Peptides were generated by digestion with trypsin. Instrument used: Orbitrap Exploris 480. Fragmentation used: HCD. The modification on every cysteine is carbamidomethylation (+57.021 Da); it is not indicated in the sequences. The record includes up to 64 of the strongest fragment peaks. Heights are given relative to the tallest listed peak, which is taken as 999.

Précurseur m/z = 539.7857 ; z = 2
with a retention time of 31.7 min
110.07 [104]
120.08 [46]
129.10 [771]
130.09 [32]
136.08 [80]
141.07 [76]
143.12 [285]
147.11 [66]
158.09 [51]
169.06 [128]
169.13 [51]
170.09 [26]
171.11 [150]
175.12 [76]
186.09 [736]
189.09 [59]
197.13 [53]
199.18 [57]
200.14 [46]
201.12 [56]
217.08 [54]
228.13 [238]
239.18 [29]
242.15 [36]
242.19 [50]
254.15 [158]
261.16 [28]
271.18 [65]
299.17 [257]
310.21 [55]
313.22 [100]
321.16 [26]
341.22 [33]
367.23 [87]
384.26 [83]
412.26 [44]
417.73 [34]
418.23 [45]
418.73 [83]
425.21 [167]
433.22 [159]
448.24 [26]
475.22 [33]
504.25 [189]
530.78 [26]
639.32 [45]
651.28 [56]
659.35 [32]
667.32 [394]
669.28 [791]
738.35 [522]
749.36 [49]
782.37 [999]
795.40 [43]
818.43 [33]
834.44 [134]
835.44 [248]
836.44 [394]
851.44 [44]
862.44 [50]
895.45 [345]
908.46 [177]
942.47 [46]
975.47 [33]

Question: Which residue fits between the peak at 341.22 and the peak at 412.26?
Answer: The residue matching the gap of 71.04 is alanine (A), residue mass 71.04.

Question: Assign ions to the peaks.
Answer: [(175.12, "y1 +R"), (433.22, "y4 +GSN"), (504.25, "y5 +A"), (667.32, "y6 +Y"), (738.35, "y7 +A"), (851.44, "y8 +L"), (908.46, "y9 +G"), (171.11, "b2 +GL"), (228.13, "b3 +G"), (341.22, "b4 +L"), (412.26, "b5 +A"), (158.09, "y1-NH3"), (143.12, "a2"), (200.14, "a3"), (313.22, "a4"), (384.26, "a5"), (530.78, "p-H2O(2+)"), (242.15, "internal GLA"), (136.08, "imm. Y")]

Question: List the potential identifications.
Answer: GLGLAYAGSNR, probability 99%

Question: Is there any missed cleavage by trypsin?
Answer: None.

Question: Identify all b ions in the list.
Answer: b2, b3, b4 and b5.

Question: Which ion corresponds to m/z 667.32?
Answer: The ion at m/z 667.32 is y6, corresponding to the last 6 residues (YAGSNR), charge 1+.

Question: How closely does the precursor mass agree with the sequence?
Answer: By calculation the m/z is 539.7856, which means an error of +0.1 ppm.